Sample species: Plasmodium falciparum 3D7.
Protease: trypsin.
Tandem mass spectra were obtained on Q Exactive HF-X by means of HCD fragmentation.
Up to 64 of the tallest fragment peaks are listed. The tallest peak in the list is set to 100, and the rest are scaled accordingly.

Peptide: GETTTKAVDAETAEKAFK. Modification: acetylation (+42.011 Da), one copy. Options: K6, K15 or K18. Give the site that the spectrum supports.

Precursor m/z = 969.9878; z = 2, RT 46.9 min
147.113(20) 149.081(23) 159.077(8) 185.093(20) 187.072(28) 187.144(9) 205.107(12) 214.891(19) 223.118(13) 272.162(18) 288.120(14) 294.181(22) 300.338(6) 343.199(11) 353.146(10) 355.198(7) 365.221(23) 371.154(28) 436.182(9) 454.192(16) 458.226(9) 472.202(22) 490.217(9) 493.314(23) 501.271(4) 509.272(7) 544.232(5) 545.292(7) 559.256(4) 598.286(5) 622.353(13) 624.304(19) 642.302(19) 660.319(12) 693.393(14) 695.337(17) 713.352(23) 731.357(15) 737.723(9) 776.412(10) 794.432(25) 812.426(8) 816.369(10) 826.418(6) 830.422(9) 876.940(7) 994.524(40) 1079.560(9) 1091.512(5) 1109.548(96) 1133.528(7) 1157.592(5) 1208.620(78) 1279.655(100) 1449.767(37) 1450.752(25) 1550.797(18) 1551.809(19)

The modified site is K6, giving GETTTK[+42.0106]AVDAETAEKAFK. ion(s): y10 at 1109.548, y11 at 1208.620 and y12 at 1279.655 | fits: K6 | does not fit: K15. ion(s): y10 at 1109.548, y11 at 1208.620 and y12 at 1279.655 | fits: K6 | does not fit: K18.

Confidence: 90%
What each peak is:
| m/z | ion |
|---|---|
| 147.113 | y1 |
| 294.181 | y2 |
| 365.221 | y3 |
| 493.314 | y4 |
| 622.353 | y5 |
| 693.393 | y6 |
| 794.432 | y7 |
| 994.524 | y9 |
| 1109.548 | y10 |
| 1208.620 | y11 |
| 1279.655 | y12 |
| 1449.767 | y13 |
| 1550.797 | y14 |
| 826.418 | y15^2 |
| 876.940 | y16^2 |
| 187.072 | b2 |
| 288.120 | b3 |
| 490.217 | b5 |
| 660.319 | b6 |
| 731.357 | b7 |
| 830.422 | b8 |
| 371.154 | b4-H2O |
| 472.202 | b5-H2O |
| 642.302 | b6-H2O |
| 713.352 | b7-H2O |
| 812.426 | b8-H2O |
| 159.077 | a2 |
| 272.162 | internal TK[+42.0106] |
| 343.199 | internal TK[+42.0106]A |
| 1551.809 | y14 isotope |